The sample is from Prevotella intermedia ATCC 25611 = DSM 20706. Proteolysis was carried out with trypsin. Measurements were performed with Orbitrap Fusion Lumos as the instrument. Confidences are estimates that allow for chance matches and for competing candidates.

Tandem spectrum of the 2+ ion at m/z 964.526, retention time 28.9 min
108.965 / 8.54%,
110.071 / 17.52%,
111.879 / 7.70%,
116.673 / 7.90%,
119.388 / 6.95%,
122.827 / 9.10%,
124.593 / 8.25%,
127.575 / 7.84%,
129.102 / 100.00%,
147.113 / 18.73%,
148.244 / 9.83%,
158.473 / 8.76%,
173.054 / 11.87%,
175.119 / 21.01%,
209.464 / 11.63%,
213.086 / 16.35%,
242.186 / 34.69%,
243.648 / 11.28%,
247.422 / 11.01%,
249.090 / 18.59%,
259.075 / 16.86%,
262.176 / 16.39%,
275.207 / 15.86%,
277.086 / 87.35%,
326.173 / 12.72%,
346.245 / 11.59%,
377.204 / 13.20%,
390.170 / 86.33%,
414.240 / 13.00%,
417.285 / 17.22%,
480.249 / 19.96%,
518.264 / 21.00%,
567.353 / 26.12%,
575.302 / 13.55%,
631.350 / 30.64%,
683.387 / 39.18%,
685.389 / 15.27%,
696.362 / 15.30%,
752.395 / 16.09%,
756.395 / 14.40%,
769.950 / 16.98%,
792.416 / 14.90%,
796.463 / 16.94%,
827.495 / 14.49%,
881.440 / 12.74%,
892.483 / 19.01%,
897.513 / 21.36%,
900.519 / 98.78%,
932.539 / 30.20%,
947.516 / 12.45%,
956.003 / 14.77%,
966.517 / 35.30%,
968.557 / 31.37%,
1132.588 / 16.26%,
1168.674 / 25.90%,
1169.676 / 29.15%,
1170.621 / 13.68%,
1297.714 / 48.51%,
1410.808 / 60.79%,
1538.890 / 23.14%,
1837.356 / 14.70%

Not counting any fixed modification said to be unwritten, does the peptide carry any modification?
Yes. What should be reported: oxidation on M1.

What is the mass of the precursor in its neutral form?
A neutral mass of 1927.037 Da follows from (m/z − 1.00728) × 2.

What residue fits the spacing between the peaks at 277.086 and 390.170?
With a residue mass of 113.084, leucine or isoleucine (L/I) matches the gap of 113.084.

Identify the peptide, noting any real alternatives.
M[Oxidation]EIKIESLATIHEAAKK
Conf.: 0.99
Other contenders: none

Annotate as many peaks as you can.
* 110.071 = immonium H
* 129.102 = y1-H2O
* 147.113 = y1
* 213.086 = b2-CH4SO
* 242.186 = IK internal
* 249.090 = a2
* 259.075 = b2-H2O
* 275.207 = y2
* 277.086 = b2
* 326.173 = b3-CH4SO
* 346.245 = y3
* 390.170 = b3
* 417.285 = y4
* 518.264 = b4
* 567.353 = b5-CH4SO
* 631.350 = b5
* 683.387 = y6
* 756.395 = b13 2+
* 769.950 = y14 2+
* 796.463 = y7
* 897.513 = y8
* 932.539 = precursor-CH4SO 2+
* 956.003 = precursor-NH3 2+
* 968.557 = y9
* 1132.588 = b10
* 1168.674 = y11
* 1169.676 = y11 isotope
* 1297.714 = y12
* 1410.808 = y13
* 1538.890 = y14

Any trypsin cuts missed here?
Missed sites: 2, after K4 and K16.

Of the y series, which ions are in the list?
y1, y2, y3, y4, y6, y7, y8, y9, y11, y12, y13 and y14.